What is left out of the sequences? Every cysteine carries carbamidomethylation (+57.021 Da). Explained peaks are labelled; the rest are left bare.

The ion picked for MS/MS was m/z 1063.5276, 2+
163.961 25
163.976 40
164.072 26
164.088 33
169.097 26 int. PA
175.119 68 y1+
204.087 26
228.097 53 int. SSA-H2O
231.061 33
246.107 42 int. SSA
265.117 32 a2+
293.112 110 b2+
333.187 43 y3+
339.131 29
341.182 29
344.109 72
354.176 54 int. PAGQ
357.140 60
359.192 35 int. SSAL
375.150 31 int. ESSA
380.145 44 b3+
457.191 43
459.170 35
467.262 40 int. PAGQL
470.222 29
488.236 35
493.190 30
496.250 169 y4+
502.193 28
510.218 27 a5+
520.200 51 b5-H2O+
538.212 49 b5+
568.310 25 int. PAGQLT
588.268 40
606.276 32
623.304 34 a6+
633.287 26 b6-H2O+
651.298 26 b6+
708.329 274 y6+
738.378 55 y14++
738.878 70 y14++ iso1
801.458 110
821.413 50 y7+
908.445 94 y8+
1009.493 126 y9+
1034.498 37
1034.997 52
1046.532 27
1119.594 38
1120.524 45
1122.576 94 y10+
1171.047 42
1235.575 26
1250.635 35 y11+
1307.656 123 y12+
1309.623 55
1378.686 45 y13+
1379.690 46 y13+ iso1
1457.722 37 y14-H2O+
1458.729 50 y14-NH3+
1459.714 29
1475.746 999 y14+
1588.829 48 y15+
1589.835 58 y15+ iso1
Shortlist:
1. YESSALPAGQLTSLPDYASR | very strong
Chemical formula: C93H144N24O33; Mass error: +3.7 ppm; Intensity explained: 74%; Neutral mass: 2125.041 Da

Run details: The sample was obtained from Mus musculus. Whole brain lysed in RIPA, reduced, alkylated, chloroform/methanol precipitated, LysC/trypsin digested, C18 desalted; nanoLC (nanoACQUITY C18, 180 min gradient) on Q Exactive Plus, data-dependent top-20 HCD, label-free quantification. Experimental condition: material: whole brain; genotype: microglia-specific Grb2 knockout (Cx3cr1-Cre Grb2 fl/fl); health: hydrocephalus. The protease here was trypsin. The fragmentation method was HCD, and the measurements were made on Q Exactive Plus.